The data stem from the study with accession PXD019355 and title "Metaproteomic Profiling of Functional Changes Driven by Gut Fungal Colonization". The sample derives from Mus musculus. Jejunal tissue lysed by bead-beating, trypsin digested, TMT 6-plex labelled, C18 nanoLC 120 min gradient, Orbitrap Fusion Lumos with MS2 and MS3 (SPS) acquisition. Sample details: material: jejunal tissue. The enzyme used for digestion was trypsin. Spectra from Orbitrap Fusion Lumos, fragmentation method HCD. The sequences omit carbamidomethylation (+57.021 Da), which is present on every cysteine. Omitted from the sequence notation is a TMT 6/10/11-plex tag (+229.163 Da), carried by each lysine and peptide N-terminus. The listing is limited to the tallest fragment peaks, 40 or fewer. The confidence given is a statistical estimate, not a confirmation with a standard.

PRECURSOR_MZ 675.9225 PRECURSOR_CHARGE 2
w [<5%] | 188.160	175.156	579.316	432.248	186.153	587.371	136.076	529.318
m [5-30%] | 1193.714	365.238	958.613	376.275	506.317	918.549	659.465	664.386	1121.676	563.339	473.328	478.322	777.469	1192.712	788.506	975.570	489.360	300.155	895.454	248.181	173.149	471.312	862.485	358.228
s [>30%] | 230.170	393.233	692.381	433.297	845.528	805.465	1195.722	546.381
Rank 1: YIGEIIGK (confidence 0.99)
Backbone bonds with an ion: 7 of 7
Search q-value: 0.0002
From protein: ATP synthase F(0) complex subunit g, mitochondrial (Atp5mg, Q9CPQ8)
Taxon: Mus musculus
Precursor neutral mass: 1349.830 Da
Fragment ions:
m/z 136.076: Imm-Y
m/z 230.170: intact tag
m/z 300.155: int(IGE)
m/z 365.238: a1
m/z 376.275: y1
m/z 393.233: b1
m/z 433.297: y2
m/z 478.322: a2
m/z 506.317: b2
m/z 546.381: y3
m/z 563.339: b3
m/z 659.465: y4
m/z 664.386: a4
m/z 692.381: b4
m/z 777.469: a5
m/z 788.506: y5
m/z 805.465: b5
m/z 845.528: y6
m/z 918.549: b6
m/z 958.613: y7
m/z 975.570: b7